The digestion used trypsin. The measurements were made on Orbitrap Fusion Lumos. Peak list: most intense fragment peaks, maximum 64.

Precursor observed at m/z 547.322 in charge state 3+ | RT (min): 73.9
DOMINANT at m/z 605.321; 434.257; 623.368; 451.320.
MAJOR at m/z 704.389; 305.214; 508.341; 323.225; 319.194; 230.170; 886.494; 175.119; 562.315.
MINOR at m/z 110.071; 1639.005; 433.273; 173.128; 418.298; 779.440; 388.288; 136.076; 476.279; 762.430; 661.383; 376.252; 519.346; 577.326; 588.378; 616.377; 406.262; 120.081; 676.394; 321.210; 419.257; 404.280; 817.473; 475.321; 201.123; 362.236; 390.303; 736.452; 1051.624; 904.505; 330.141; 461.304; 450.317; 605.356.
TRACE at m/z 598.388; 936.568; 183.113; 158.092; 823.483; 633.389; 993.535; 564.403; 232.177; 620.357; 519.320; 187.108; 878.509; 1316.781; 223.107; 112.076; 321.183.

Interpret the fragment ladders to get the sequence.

A neutral mass of 1638.944 Da follows from the precursor at m/z 547.322 with charge 3+.

y ladder, starting at 19.018 for water plus a proton, read from the C-terminus:
y1 451.320: +432.302 = K(+304.21)
y2 508.341: +57.021 = G
y3 623.368: +115.027 = a mass that would fit D
y4 736.452: +113.084 = L/I
y5 823.483: +87.031 = S
y6 936.568: +113.085 = L/I
From the final y ion to the full peptide (MH+): 703.38 = residues left unassigned

b ions: N-terminus first, starting mass one proton (1.007):
b1 362.236: +361.229 = G with the terminal +304.21
b2 476.279: +114.043 = N
b3 605.321: +129.042 = E
b4 704.389: +99.068 = V
b5 817.473: +113.084 = L/I
b6 904.505: +87.032 = S

Together the steps give [TMTpro]-GNEVLSL[115.027 Da]GK[TMTpro], with each open stretch written as its mass. L stands for leucine or isoleucine, which have the same mass.

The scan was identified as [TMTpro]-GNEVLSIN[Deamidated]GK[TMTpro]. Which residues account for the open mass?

Gap 115.027 -> N[Deamidated] (115.027)
The peptide's calculated mass is 1638.944 Da.

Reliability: 0.99
Fragment matches:
451.320	y1
508.341	y2
623.368	y3
736.452	y4
823.483	y5
936.568	y6
362.236	b1
476.279	b2
605.321	b3
704.389	b4
817.473	b5
904.505	b6
605.356	y3-H2O
886.494	b6-H2O
577.326	a3
676.394	a4
305.214	cleaved tag